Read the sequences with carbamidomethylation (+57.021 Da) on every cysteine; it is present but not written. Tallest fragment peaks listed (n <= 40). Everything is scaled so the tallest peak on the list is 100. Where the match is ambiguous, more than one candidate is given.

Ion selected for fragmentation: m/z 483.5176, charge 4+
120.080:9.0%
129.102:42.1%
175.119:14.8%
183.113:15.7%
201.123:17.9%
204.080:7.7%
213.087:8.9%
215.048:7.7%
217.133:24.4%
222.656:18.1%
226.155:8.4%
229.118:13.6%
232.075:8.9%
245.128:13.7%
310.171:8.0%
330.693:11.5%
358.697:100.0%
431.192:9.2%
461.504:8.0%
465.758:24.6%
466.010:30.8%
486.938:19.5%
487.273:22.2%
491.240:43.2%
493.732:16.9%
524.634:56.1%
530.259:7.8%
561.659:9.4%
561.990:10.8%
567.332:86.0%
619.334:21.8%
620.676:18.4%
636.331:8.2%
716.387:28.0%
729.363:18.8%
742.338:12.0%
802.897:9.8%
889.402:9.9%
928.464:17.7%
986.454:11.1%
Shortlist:
1. ACKLAIRESIESEIRR, probability 0.90
Calculated monoisotopic mass: 1930.0418 Da
Precursor mass error: -0.3 ppm
Explained intensity: 38%
Bonds covered: 7 of 15
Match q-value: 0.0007
Source protein: Transitional endoplasmic reticulum ATPase (VCP, P55072)
Position in protein: 694-709
Species: Homo sapiens
Matched peaks:
m/z 567.332: y14+++
m/z 524.634: y13+++
m/z 466.010: y15++++ M+1
m/z 465.758: y15++++
m/z 487.273: y12+++ M+1
m/z 486.938: y12+++
m/z 620.676: y15+++
m/z 222.656: y3++
m/z 175.119: y1
m/z 330.693: y5++
m/z 232.075: b2
m/z 204.080: a2
Probably co-isolated: LDPFADGGKTPDPKMNAR, charge 4, m/z 483.24; its peaks: b2 229.118, y4 491.240, y5 619.334, y6 716.387, y8 928.464

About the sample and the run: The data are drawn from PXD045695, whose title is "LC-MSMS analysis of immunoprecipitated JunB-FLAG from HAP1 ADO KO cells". Sample from Homo sapiens. Sample details: strain: HAP1; material: cells; genotype: ADO knockout, transfected with JUNB-FLAG plasmid; health: chronic myelogenous leukemia derived cell line; treatment: non-targeting control siRNA; dose: 25 nM siRNA; medium: IMDM; extract: JUNB-FLAG immunoprecipitation (Flag-Trap), Arg-C digest. Fragmentation by HCD; spectra measured on Orbitrap Eclipse.